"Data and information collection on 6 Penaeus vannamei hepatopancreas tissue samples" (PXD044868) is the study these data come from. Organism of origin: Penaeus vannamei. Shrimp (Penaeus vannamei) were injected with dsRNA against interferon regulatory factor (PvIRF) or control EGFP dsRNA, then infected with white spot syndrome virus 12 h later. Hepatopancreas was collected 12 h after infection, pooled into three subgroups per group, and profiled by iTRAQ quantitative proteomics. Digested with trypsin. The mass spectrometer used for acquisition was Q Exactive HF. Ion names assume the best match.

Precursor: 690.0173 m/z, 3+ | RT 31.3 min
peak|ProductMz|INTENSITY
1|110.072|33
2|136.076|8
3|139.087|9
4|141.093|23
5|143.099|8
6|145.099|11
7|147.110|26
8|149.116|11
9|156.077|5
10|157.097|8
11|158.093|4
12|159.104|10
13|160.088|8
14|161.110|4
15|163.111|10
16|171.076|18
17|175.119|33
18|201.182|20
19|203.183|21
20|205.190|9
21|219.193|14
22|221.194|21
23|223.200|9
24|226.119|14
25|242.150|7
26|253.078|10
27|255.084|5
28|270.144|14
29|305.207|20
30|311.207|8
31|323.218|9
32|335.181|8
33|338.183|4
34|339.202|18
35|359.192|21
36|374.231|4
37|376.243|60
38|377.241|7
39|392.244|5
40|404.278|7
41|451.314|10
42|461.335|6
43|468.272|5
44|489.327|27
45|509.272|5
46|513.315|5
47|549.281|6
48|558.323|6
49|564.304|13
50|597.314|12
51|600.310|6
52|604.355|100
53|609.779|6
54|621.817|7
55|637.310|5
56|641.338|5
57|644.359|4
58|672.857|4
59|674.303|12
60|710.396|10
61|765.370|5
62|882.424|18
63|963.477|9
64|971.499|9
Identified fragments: 175.119 -> y1, 564.304 -> y10++, 971.499 -> y9, 621.817 -> y11++, 549.281 -> b7++, 513.315 -> y5, 765.370 -> y14++, 392.244 -> b1, 158.093 -> y1-NH3, 644.359 -> y6
Sequences that fit: {"(+304.21)-SFGTEDRPTEMPVAAR": 0.90}
Modified residues: an iTRAQ 8-plex tag on the N-terminus
Calculated mass: 2067.0362 Da
Mass error: -3.0 ppm
Share of listed intensity explained: 11%
Cleavages seen: 8 of 15
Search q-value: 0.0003
Protein match: Sm domain-containing protein (C7M84_004635, A0A3R7N438)
Protein positions: 43-58
Taxon: Penaeus vannamei
Precursor neutral mass: 2067.030 Da